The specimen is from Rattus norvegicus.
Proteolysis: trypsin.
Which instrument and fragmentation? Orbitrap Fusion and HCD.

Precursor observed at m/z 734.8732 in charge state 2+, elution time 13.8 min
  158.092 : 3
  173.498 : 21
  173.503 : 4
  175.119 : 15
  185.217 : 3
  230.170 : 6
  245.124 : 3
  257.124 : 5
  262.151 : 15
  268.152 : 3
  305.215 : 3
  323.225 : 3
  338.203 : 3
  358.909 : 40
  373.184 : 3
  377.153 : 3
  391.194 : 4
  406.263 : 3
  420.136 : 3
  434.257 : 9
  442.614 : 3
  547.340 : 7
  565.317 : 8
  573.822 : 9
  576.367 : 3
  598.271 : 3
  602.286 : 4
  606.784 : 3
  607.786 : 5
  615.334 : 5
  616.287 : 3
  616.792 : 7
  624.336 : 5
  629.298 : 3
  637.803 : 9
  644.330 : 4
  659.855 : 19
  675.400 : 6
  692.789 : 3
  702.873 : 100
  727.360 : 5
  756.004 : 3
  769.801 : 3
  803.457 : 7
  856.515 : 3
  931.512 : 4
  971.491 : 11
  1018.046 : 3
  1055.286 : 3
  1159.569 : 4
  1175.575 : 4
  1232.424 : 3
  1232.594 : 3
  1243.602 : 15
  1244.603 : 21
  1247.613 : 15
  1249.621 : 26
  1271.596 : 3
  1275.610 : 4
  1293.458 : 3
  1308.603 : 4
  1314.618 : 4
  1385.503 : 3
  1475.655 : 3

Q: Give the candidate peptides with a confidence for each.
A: (tmtpro)-EIQQQM(ox)ESR
Conf.: 0.99

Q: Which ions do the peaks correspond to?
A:
m/z 702.873: precursor-CH4SO++
m/z 175.119: y1
m/z 262.151: y2
m/z 971.491: y8-CH4SO
m/z 434.257: b1
m/z 803.457: b4
m/z 547.340: b2
m/z 675.400: b3
m/z 602.286: y5-CH4SO
m/z 931.512: b5
m/z 391.194: y3
m/z 158.092: y1-NH3
m/z 305.215: cleaved tag
m/z 406.263: a1
m/z 245.124: y2-NH3
m/z 373.184: y3-H2O

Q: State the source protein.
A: Kinesin-like protein (Kif3b, A0ABK0LAF7), residues 508 to 516.

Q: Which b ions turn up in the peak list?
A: b1, b2, b3, b4 and b5.

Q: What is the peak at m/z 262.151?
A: Identity of m/z 262.151: y2 - the last 2 residues (SR), charge 1+.